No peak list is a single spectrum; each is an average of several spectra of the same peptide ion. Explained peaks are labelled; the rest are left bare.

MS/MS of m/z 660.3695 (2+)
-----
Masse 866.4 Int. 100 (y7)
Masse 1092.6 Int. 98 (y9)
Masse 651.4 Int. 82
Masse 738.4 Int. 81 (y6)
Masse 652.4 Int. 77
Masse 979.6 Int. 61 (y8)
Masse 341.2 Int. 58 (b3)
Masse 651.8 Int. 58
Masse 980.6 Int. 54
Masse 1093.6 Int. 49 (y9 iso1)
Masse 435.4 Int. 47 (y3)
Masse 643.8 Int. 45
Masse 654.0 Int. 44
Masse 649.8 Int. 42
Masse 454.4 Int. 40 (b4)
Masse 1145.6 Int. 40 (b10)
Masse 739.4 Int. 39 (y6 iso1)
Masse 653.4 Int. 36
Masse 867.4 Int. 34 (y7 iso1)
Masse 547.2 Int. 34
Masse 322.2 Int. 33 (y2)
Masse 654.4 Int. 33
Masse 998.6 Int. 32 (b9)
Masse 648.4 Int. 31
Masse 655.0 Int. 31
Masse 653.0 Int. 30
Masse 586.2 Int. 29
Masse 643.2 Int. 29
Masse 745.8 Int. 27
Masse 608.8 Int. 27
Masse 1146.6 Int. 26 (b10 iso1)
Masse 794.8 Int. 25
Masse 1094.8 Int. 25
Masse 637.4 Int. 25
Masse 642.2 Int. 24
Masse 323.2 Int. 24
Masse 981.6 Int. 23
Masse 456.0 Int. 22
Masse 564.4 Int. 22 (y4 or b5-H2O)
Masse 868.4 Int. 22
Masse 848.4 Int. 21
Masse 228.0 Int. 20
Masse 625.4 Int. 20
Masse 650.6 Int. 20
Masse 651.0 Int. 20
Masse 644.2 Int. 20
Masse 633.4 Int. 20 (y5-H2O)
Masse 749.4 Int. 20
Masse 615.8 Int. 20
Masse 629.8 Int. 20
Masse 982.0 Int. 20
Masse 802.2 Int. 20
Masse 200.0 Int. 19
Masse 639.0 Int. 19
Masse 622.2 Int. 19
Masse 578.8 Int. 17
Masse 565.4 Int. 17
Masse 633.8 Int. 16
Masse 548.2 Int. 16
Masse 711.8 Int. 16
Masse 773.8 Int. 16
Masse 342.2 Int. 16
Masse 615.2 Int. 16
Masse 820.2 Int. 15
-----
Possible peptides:
* NILIQSSELFR (prob. 0.99)
Mods: none; Share of listed intensity explained: 37%; Backbone bonds with an ion: 7 of 10; Order not fixed by the main ion series: N1-I2, S6-E8

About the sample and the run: Source organism: Danio rerio. Fragmented using CID. Fragment masses are of low resolution, good to about 0.5 m/z.